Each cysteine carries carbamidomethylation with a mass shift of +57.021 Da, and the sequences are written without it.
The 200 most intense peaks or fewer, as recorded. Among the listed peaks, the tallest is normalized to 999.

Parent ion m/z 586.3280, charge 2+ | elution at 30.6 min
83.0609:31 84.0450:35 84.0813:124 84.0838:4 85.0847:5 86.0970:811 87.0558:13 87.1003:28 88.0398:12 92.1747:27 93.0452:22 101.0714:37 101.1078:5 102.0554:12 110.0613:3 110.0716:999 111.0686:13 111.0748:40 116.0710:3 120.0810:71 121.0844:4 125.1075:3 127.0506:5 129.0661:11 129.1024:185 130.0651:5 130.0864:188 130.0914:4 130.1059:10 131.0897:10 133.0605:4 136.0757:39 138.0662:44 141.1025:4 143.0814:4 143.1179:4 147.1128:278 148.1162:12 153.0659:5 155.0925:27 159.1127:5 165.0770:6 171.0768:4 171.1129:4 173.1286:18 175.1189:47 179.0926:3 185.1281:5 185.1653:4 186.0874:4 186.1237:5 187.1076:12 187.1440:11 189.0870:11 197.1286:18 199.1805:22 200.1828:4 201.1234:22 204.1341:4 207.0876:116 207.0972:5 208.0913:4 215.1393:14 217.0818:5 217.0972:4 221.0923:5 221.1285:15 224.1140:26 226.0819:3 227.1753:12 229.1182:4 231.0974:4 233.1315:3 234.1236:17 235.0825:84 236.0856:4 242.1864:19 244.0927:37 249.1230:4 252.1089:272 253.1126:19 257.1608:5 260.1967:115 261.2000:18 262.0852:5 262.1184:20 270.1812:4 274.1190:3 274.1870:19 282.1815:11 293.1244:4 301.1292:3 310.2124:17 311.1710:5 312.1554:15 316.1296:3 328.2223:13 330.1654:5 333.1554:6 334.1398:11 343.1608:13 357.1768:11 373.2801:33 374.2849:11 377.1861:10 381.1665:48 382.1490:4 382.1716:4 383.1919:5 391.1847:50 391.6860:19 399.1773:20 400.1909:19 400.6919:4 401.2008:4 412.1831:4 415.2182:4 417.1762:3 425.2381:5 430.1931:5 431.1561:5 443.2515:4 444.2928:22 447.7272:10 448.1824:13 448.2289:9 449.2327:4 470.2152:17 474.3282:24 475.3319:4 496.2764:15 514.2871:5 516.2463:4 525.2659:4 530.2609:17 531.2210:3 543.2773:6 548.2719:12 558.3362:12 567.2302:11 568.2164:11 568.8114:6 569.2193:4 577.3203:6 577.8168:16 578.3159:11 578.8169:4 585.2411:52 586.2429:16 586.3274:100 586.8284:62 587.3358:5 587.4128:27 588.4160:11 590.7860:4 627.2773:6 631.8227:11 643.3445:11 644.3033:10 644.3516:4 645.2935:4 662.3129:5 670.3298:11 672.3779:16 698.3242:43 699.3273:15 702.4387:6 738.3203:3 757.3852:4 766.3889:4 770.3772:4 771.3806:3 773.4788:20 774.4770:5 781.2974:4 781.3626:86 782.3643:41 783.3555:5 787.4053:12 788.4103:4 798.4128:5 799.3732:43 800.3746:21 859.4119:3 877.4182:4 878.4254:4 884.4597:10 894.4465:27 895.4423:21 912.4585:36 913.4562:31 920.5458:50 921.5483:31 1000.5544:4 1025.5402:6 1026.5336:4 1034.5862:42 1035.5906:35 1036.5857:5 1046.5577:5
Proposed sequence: HNFADLTLIK (99%)
Modified residues: none | Molecular formula: C54H86N14O15 | Intensity explained: 80% | Cleavages seen: 9 of 9 | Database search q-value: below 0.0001 | Source protein: NAD dependent epimerase/dehydratase (VSAL_I3029, B6EHD6) | Position in protein: 323-332 | Order not shown by the fragments: none
Annotation: 84.08 [imm(K-NH3)], 85.08 [imm(K-NH3) 13C], 86.10 [imm(L/I)], 87.06 [imm(N)], 87.10 [imm(L/I) 13C], 88.04 [imm(D)], 101.11 [imm(K)], 110.07 [imm(H)], 111.07 [imm(H) 13C], 120.08 [imm(F)], 121.08 [imm(F) 13C], 129.10 [y1-H2O], 130.09 [y1-NH3], 131.09 [y1-NH3 13C], 147.11 [y1], 148.12 [y1 13C], 187.14 [internal LT-CO], 197.13 [internal LT-H2O], 199.18 [internal LI-CO], 200.18 [internal LI-CO 13C], 215.14 [internal LT], 224.11 [a2], 227.18 [internal LI], 229.12 [internal DL], 234.12 [internal NF-CO], 235.08 [b2-NH3], 236.09 [b2-NH3 13C], 242.19 [y2-H2O], 252.11 [b2], 253.11 [b2 13C], 260.20 [y2], 261.20 [y2 13C], 262.12 [internal NF], 293.12 [b5^2], 310.21 [internal LTL-H2O], 312.16 [internal DLT-H2O], 328.22 [internal LTL], 330.17 [internal DLT], 333.16 [internal NFA], 334.14 [internal FAD], 373.28 [y3], 374.28 [y3 13C], 381.17 [b3-H2O], 382.15 [b3-NH3], 382.17 [b3-H2O 13C], 391.18 [b7-H2O^2], 391.69 [b7-H2O^2 13C], 399.18 [b3], 400.19 [b7^2], 400.69 [b7^2 13C], 401.20 [internal ADLT], 443.25 [internal DLTL], 447.73 [b8-H2O^2], 448.18 [internal NFAD], 448.23 [b8-H2O^2 13C], 470.22 [b4], 474.33 [y4], 475.33 [y4 13C], 567.23 [b5-H2O], 568.22 [b5-NH3], 569.22 [b5-NH3 13C], 577.32 [p-H2O^2], 577.82 [p-NH3^2], 578.32 [p-NH3^2 13C], 578.82 [p-NH3^2 13C2], 586.33 [p^2], 586.83 [p^2 13C], 587.34 [p^2 13C2], 670.33 [a6], 698.32 [b6], 699.33 [b6 13C], 702.44 [y6], 771.38 [a7], 773.48 [y7], 774.48 [y7 13C], 781.36 [b7-H2O], 782.36 [b7-H2O 13C], 799.37 [b7], 800.37 [b7 13C], 884.46 [a8], 894.45 [b8-H2O], 895.44 [b8-H2O 13C], 912.46 [b8], 913.46 [b8 13C], 920.55 [y8], 921.55 [y8 13C], 1025.54 [b9], 1034.59 [y9], 1035.59 [y9 13C], 1036.59 [y9 13C2]
Likely also present: LSVDQISTQDNNGLVR [z=3] - 175.12 [y1], 201.12 [b2], 274.19 [y2], 415.22 [b4], 444.29 [y4], 543.28 [b5], 558.34 [y5], 672.38 [y6], 787.41 [y7]

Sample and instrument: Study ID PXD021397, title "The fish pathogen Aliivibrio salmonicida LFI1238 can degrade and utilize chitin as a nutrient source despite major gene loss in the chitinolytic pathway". The sample is from Aliivibrio salmonicida LFI1238. Recorded for this sample: strain: LFI1238; medium: minimal medium with 1% beta-chitin as sole carbon source; time: mid-exponential phase. The proteins were cleaved with trypsin. Which instrument and fragmentation? Q Exactive and HCD.